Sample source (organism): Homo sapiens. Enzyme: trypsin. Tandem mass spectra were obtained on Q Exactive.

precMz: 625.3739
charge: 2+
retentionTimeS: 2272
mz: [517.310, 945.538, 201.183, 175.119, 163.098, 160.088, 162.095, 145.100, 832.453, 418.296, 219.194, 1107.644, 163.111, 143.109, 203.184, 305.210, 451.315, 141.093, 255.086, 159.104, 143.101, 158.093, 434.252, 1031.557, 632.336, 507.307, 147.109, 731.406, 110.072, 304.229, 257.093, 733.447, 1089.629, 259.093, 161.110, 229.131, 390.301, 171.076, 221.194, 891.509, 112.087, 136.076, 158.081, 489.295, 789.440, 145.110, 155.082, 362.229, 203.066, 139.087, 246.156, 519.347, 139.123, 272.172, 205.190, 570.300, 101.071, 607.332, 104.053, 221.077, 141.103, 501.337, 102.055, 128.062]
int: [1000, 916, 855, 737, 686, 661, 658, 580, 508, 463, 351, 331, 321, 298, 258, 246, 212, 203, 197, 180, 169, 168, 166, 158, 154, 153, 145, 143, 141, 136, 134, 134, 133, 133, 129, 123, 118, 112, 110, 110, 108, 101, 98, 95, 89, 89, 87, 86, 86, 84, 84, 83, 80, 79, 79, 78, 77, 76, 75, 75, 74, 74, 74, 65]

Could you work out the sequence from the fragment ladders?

Precursor neutral mass is 1248.733 Da (m/z 625.3739, charge state 2+).

y series, C-terminal end first, starting from the mass of water plus a proton (19.018):
y1 175.119: +156.101 = R
y2 246.156: +71.037 = A
y 517.310: +271.154 = a gap that this step does not resolve
y 632.336: +115.026 = D
y 731.406: +99.070 = V
y 832.453: +101.047 = T
MH+ exceeds the last y ion by 417.29, corresponding to L/I with the terminal +304.21

Take a proton (1.007) as the start and read the b series from the N-terminus:
b1 418.296: +417.289 = L/I with the terminal +304.21
b2 519.347: +101.051 = T
b4 733.447: +214.100 = a mass that would fit D + V
b6 891.509: +158.062 = a mass that would fit A + S, or G + T
Step from the last b ion to MH+ less water: 340.22 = a gap that this step does not resolve

Joining the ladders at b 891.509 and y 246.156: 113.08 = L/I

These singly charged ions give only part of the sequence: [+304.2054]-LTVD<gap 158.062>LAR. Leu and Ile weigh the same, so both are written L.

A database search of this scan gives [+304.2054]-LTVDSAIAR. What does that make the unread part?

- SA: calculated 158.069, observed 158.062
Peptide mass: 1248.734 Da (calculated).

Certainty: almost certain, 99%
Interpreted peaks:
112.087  imm. R-NH3
158.093  y1-NH3+
175.119  y1+
229.131  y2-NH3+
246.156  y2+
390.301  a1+
418.296  b1+
501.337  b2-H2O+
517.310  y5+
519.347  b2+
632.336  y6+
731.406  y7+
733.447  b4+
832.453  y8+
891.509  b6+